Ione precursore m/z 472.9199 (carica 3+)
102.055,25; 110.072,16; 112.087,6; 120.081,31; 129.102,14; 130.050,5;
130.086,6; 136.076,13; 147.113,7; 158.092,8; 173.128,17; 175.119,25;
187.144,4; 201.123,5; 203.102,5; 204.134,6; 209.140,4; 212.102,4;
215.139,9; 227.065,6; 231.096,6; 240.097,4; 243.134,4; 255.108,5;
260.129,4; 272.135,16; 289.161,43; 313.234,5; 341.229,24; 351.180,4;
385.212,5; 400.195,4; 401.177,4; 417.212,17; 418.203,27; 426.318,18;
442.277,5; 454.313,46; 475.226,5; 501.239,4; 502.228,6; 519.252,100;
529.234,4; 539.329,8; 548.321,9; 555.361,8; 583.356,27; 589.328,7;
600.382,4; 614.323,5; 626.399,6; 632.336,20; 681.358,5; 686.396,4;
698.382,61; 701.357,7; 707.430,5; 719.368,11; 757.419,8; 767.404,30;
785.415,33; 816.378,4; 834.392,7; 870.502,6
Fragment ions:
Imm-E 102.055
Imm-R-NH3 112.087
y1-NH3 158.092
int(SL-CO) 173.128
y1 175.119
int(LT-CO) 187.144
int(SL) 201.123
int(TE-CO) 203.102
int(LT) 215.139
int(TE) 231.096
int(LE) 243.134
y4^2+ 260.129
y2-NH3 272.135
y2 289.161
a3 313.234
b3 341.229
y6-H2O^2+ 351.180
y3-H2O 400.195
y3-NH3 401.177
y3 418.203
a4 426.318
b4 454.313
y4-H2O 501.239
y4-NH3 502.228
y4 519.252
a5 555.361
b5 583.356
y5-H2O 614.323
y5 632.336
b6-NH3 681.358
b6 698.382
y6-H2O 701.357
y6 719.368
a7 757.419
b7-H2O 767.404
b7 785.415
y7-H2O 816.378
y7 834.392
Peptide call: RLALEDSLTENR, 99%
Modifications: none
Precursor error: +0.7 ppm
Matched intensity: 76%
Source protein: Geminin (geminin, Q7JX41)
Protein positions: 126-137
Precursor neutral mass: 1415.738 Da

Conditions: Source organism: Drosophila melanogaster. Enzyme: trypsin. How were the spectra acquired? On Q Exactive, using HCD.